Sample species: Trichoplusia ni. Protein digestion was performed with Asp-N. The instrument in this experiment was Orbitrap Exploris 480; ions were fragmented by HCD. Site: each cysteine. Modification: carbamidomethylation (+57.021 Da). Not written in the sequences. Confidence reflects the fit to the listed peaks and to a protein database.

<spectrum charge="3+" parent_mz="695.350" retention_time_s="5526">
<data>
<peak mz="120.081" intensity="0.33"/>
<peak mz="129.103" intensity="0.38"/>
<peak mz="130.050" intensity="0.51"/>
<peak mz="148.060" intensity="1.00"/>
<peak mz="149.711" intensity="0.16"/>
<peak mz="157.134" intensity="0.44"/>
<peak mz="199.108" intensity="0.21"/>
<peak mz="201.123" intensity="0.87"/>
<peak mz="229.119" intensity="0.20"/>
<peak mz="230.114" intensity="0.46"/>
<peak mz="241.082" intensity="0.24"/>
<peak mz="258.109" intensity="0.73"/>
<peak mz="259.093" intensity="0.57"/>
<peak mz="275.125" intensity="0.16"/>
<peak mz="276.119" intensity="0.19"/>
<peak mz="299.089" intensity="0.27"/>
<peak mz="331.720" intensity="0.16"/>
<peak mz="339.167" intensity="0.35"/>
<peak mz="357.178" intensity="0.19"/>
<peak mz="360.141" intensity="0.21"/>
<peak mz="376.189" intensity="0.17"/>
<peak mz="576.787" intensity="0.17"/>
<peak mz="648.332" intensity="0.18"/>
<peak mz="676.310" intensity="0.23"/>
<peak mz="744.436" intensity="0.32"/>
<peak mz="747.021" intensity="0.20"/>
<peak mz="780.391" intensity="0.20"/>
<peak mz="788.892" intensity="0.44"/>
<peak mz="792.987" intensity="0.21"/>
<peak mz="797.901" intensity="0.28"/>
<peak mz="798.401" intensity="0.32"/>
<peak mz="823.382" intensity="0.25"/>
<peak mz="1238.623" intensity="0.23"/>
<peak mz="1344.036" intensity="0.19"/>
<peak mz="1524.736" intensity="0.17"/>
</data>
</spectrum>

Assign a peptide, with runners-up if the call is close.
DLFYHFKSISPTGTITQE (very strong, 99%)

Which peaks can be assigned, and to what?
148.060 [y1], 276.119 [y2], 229.119 [b2], 376.189 [b3], 676.310 [b5], 823.382 [b6], 1238.623 [b10], 797.901 [b14 2+], 130.050 [y1-H2O], 258.109 [y2-H2O], 259.093 [y2-NH3], 360.141 [y3-NH3], 788.892 [b14-H2O 2+], 201.123 [a2], 199.108 [PT internal], 230.114 [TQ internal], 357.178 [PTGT internal], 120.081 [F immonium], 798.401 [b14 2+ iso1]

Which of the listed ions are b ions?
b2, b3, b5, b6, b10 and b14.

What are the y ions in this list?
y1 and y2.